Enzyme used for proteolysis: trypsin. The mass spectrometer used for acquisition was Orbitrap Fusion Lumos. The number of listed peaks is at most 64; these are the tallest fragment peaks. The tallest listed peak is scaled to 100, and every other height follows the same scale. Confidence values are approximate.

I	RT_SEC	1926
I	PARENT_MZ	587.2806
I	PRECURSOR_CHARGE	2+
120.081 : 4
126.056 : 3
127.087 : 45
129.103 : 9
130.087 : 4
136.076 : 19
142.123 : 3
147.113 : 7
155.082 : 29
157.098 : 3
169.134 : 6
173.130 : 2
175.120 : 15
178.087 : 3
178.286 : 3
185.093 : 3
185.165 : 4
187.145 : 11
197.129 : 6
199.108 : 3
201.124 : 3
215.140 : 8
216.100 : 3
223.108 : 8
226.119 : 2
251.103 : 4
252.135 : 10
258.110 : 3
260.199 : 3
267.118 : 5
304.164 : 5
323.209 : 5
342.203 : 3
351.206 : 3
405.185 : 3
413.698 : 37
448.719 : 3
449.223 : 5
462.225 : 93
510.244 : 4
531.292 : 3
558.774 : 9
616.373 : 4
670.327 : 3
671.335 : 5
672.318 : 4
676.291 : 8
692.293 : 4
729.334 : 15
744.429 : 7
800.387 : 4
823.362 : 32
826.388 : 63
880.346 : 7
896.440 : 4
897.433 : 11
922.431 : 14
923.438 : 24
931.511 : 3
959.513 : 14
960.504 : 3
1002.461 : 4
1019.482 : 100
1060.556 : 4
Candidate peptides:
- GPPVFNEEER (0.99)
Formula: C51H76N14O18 | Mass error: +0.4 ppm | Bonds covered: 7 of 9 | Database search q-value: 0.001 | Order not fixed by the main ion series: N6-E8
Fragment assignments:
imm F: 120.081
a2: 127.087
b2: 155.082
y1: 175.120
b3: 252.135
y2: 304.164
a4: 323.209
b4: 351.206
y8^2: 510.244
y9^2: 558.774
y5: 676.291
y6: 823.362
y7: 922.431
y8-NH3: 1002.461
y8: 1019.482